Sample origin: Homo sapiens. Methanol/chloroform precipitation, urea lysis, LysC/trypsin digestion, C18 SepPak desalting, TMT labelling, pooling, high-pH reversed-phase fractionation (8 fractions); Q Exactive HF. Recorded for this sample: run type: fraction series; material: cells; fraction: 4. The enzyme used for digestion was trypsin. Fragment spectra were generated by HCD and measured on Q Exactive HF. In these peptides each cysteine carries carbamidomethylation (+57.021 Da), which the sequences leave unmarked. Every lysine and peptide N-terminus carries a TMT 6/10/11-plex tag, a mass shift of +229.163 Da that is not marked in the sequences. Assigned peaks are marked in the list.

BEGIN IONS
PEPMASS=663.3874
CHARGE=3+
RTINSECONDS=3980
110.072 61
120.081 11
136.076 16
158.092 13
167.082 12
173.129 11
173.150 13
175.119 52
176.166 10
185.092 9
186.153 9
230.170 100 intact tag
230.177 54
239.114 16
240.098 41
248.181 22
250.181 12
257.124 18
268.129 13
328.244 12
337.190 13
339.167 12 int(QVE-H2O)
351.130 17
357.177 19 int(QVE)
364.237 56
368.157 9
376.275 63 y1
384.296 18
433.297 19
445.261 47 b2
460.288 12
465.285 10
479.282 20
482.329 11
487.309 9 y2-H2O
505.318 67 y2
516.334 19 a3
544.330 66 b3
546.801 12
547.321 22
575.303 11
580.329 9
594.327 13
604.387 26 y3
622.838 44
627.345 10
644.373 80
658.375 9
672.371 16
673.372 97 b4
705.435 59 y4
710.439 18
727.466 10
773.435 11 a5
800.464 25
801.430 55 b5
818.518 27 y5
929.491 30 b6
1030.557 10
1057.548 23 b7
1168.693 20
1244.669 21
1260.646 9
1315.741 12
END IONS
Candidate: SQVEQQQLITVEK [99%]
Molecular formula: C81[13C]8H152N20[15N]2O28
Calculated monoisotopic mass: 1987.1356 Da
Precursor mass error: +2.4 ppm
Intensity explained: 44%
Cleavages seen: 11 of 12
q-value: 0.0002
Protein: ATPase family AAA domain-containing protein 2 (ATAD2, Q6PL18)
Protein's organism: Homo sapiens
Observed mass: 1987.140 Da
Order taken from the database: S1-Q2